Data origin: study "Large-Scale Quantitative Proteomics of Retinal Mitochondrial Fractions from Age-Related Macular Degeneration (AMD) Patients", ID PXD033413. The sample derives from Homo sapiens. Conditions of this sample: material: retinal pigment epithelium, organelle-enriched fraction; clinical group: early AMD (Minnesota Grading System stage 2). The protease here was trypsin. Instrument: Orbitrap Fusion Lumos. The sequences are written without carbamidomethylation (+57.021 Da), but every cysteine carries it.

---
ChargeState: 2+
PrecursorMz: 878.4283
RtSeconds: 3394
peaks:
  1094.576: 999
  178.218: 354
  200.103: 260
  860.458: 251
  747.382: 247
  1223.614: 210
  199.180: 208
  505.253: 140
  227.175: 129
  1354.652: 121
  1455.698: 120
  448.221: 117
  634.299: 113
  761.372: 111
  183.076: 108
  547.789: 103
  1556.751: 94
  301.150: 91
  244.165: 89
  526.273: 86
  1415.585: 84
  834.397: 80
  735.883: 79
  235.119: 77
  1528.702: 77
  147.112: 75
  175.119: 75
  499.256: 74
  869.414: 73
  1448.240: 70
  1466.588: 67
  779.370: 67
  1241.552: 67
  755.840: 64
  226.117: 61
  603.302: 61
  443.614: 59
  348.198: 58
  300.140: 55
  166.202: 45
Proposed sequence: AQTTMEPHLLEACVR, probability 0.99
PTMs: only the fixed ones; Elemental formula: C73H122N22O24S2; Calculated mass: 1754.8444 Da; Precursor mass error: -1.3 ppm; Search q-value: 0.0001; Protein: Glutamine--tRNA ligase (QARS1, P47897); Protein's organism: Homo sapiens; Order taken from the database: A1-Q2, P7-H8, A12-V14
Peak annotations: y1 at 175.119; b2-NH3 at 183.076; LL-CO internal at 199.180; b2 at 200.103; LL internal at 227.175; PH internal at 235.119; b3 at 301.150; y4 at 505.253; y9++ at 547.789; y10-H2O++ at 603.302; y5 at 634.299; y6 at 747.382; y14-NH3++ at 834.397; y7 at 860.458; p-H2O++ at 869.414; y9 at 1094.576; y10 at 1223.614; y11 at 1354.652; y12 at 1455.698; y13 at 1556.751